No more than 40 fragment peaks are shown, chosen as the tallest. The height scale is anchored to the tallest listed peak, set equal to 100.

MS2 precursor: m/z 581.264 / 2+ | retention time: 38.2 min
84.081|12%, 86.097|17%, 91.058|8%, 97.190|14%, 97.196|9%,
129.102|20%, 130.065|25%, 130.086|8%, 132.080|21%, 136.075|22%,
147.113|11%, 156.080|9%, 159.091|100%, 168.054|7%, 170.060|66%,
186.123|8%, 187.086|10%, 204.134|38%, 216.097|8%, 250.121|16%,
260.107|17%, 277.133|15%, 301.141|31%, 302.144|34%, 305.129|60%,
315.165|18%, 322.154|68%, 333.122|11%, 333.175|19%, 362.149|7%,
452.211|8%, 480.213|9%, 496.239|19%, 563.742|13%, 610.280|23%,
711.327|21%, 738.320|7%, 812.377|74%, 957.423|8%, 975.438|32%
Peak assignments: 147.113 is y1, 204.134 is y2, 333.175 is y3, 496.239 is y4, 610.280 is y5, 711.327 is y6, 812.377 is y7, 975.438 is y8, 129.102 is y1-H2O, 130.086 is y1-NH3, 186.123 is y2-H2O, 315.165 is y3-H2O, 957.423 is y8-H2O, 322.154 is a2, 216.097 is internal-TN, 84.081 is Imm-K-NH3, 136.075 is Imm-Y, 159.091 is Imm-W
Candidate: WYTTNYEGK 0.99
Molecular formula: C54H72N12O17
Monoisotopic mass: 1160.5138 Da
Matched intensity: 55%
Cleavages seen: 8 of 8
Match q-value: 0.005
Protein match: Lipocalin/cytosolic fatty-acid binding domain-containing protein (G3UMG1)
Organism: Loxodonta africana
Precursor neutral mass: 1160.513 Da

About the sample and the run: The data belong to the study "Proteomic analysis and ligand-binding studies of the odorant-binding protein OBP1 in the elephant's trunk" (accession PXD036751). The sample was taken from Loxodonta africana. Protease: trypsin. Note that the data were acquired on Q Exactive Plus with HCD fragmentation.